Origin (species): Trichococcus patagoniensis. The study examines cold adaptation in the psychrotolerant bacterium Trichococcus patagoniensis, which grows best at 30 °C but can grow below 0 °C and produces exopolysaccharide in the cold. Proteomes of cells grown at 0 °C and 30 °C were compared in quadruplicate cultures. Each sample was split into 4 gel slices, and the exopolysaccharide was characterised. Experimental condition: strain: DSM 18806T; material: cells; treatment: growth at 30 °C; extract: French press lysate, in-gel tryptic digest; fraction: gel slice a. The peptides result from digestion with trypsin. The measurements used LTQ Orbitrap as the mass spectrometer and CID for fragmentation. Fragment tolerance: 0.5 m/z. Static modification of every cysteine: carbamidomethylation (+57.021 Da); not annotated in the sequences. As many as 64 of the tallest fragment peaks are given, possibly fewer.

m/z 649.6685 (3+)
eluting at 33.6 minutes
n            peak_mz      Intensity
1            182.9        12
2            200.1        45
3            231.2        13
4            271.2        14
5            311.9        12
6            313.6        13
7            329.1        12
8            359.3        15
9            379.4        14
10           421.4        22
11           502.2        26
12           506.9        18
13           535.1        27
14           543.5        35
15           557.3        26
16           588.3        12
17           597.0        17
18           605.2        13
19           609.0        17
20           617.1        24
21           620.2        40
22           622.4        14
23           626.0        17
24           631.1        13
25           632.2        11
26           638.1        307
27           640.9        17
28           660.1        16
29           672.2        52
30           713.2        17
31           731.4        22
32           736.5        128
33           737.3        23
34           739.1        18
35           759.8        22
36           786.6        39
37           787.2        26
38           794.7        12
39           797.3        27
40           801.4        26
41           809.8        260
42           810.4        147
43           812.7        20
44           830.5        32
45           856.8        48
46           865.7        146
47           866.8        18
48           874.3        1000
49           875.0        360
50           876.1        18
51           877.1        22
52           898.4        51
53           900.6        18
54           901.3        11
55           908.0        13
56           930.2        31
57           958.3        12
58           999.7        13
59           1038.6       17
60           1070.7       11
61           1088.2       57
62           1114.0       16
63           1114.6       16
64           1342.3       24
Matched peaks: b2 (200.1) | y9^2 (543.5) | y11^2 (672.2) | y12^2 (736.5) | y13^2 (809.8) | b14^2 (830.5) | y14-H2O^2 or y14-NH3^2 (865.7) | y14^2 (874.3) | b9 (1088.2)
Plausible peptides:
#1 AQEFEEQLLKENEALR: confident
PTMs: none | Formula: C84H135N23O30 | Precursor mass error: +4.7 ppm | Share of listed intensity explained: 49% | Bond coverage: 7 of 15 | From protein: Septation ring formation regulator EzrA (ezrA, A0A2T5IR57) | Residues: 351-366 | Precursor neutral mass: 1945.984 Da